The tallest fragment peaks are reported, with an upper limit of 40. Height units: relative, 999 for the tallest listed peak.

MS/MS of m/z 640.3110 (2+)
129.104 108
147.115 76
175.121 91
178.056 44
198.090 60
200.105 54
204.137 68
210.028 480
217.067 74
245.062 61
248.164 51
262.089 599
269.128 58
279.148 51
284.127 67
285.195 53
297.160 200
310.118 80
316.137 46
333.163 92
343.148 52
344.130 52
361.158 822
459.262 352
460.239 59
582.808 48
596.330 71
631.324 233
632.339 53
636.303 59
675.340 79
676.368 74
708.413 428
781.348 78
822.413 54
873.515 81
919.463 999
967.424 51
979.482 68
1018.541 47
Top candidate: M(+15.99)NVPFSEPASGK
How sure: 99%
Not ruled out: none
PTMs: oxidation on M1
Chemical formula: C55H86N14O19S
Calculated monoisotopic mass: 1278.5914 Da
Mass error: +12.5 ppm
Bond coverage: 7 of 11
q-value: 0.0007
Residues whose order the peaks leave open: M1-N2, S6-E7, P8-S10
Peaks accounted for:
y9	919.463
b3	361.158
b2	262.089
y5	459.262
b3-CH4SO	297.160
y1-H2O	129.104
a3	333.163
y7	675.340
y1	147.115
y2	204.137
b2-NH3	245.062
b2-CH4SO	198.090
y9++	460.239
y8	822.413
b3-H2O	343.148
b3-NH3	344.130
y10	1018.541

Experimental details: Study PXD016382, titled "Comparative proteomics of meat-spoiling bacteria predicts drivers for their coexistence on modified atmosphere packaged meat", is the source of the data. Recorded for this sample: material: bacterial cells; medium: meat simulation medium; time: exponential growth phase. Digestion: trypsin. Precursors were fragmented using HCD; instrument: Q Exactive HF-X.